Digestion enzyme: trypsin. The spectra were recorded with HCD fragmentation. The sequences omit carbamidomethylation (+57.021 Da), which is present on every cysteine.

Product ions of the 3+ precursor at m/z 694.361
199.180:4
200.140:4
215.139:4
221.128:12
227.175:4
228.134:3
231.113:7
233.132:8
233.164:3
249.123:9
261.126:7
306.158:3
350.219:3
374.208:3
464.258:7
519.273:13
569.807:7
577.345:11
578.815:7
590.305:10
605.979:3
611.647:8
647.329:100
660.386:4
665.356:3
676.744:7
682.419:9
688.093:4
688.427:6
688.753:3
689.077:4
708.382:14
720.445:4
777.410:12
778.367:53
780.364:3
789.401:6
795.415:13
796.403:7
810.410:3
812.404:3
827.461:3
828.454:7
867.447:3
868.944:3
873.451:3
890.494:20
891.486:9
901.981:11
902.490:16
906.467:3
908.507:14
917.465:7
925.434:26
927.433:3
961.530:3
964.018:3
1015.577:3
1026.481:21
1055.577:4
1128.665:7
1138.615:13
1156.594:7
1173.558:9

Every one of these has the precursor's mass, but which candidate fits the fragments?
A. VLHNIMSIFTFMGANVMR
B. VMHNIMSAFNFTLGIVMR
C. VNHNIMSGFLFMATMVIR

A fits best.

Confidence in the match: very strong
Fragment matches: y2 306.158; y4 519.273; y5 590.305; y6 647.329; y7 778.367; y8 925.434; y9 1026.481; y10 1173.558; b3 350.219; b4 464.258; b5 577.345; b6 708.382; b7 795.415; b8 908.507; b9 1055.577; b10^2 578.815; b7-H2O 777.410; b8-H2O 890.494; b8-NH3 891.486; b10-H2O 1138.615; b10-H2O^2 569.807; int. NI-CO 200.140; int. FT-CO 221.128; int. NI 228.134; int. FT-H2O 231.113; int. FT 249.123